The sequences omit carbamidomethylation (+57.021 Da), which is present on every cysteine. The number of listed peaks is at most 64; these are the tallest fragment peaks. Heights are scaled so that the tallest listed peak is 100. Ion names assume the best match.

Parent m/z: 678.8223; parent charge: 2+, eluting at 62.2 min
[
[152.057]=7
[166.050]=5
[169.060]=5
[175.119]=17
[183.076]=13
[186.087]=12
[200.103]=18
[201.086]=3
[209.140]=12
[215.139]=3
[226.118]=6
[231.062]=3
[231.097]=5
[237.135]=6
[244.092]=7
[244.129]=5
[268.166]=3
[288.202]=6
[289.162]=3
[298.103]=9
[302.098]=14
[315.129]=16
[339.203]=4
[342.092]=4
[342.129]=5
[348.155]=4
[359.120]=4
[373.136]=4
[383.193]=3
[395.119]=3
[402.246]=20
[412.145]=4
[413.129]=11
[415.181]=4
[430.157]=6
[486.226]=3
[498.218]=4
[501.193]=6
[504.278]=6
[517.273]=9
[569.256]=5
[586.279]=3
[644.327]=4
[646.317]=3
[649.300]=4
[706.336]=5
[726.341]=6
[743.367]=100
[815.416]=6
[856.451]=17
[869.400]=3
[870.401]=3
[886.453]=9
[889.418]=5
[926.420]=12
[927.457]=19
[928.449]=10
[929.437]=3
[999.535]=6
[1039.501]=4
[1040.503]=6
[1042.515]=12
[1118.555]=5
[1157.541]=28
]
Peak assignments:
- 743.367: y6
- 1157.541: y10
- 402.246: y3
- 200.103: b2
- 856.451: y7
- 175.119: y1
- 315.129: b3
- 302.098: internal-DDA
- 183.076: b2-NH3
- 1042.515: y9
- 413.129: b4-NH3
- 517.273: y4
- 298.103: b3-NH3
- 244.092: internal-QD
- 430.157: b4
- 501.193: b5
- 726.341: y6-NH3
- 569.256: internal-PEDLN
- 342.129: internal-PED
- 412.145: b4-H2O
- 415.181: internal-DDAL
- 359.120: internal-QDD
- 646.317: y5
- 231.062: internal-DD
- 289.162: y2
Match: AQDDALPEDLNR - almost certain
Elemental formula: C55H89N17O23
Explained intensity: 61%
Bond coverage: 10 of 11
Source protein: Lysophospholipase (SPO3193, Q5LNL0)
Protein positions: 124-135
Taxon: Ruegeria pomeroyi
Order not shown by the fragments: A1-Q2
Probable co-eluting peptide: ANELGYSDSEIR [z=2] - b2 186.087, y2 288.202, y4 504.278, y6 706.336, y7 869.400, y8 926.420, y9 1039.501

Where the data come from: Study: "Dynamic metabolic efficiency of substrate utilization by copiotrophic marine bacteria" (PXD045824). The study's record names Alteromonas macleodii and Ruegeria pomeroyi DSS-3. The sample: strain: DSS-3; material: cells; medium: glucose + acetate. Digestion enzyme: trypsin. These spectra were measured on Orbitrap Fusion.